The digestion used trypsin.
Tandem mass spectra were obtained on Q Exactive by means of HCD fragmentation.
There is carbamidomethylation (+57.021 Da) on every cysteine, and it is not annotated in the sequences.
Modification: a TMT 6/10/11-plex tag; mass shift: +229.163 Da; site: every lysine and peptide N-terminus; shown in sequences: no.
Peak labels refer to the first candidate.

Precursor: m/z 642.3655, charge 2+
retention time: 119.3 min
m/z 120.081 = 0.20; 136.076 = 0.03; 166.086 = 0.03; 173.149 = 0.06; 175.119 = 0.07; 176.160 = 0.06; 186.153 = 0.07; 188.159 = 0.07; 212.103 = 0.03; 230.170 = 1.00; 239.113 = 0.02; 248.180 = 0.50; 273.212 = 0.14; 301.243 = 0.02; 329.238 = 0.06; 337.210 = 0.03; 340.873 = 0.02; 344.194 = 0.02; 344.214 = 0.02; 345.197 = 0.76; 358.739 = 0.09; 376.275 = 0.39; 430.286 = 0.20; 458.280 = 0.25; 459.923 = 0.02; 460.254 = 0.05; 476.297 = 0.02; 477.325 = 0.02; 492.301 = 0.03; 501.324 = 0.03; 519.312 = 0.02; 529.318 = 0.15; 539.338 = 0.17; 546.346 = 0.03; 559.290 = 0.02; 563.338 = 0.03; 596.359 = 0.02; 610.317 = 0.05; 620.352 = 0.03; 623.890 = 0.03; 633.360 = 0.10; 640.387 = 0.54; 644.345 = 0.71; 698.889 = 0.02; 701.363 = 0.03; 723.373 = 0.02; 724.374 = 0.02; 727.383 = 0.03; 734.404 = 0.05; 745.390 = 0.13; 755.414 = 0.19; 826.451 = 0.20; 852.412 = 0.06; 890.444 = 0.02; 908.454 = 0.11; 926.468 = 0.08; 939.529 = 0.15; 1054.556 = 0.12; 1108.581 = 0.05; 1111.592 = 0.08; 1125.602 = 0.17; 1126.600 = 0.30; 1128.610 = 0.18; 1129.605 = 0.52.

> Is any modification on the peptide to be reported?
No reportable modification.

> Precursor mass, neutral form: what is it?
Neutral mass: 1282.716 Da; formula: (m/z − 1.00728) × 2.

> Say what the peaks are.
136.076: imm Y; 230.170: intact tag; 345.197: b1; 376.275: y1; 430.286: a2; 458.280: b2; 501.324: a3; 529.318: b3; 539.338: y2; 633.360: precursor-18(2+); 640.387: y3; 644.345: b4; 727.383: b5-18; 745.390: b5; 755.414: y4; 826.451: y5; 890.444: b6-18; 908.454: b6; 939.529: y6

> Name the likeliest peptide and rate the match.
* DIADTYK | 0.99

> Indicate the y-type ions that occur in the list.
y1, y2, y3, y4, y5 and y6.

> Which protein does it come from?
Inactive hydroxysteroid dehydrogenase-like protein 1 (HSDL1, Q3SXM5), residues 110 to 116.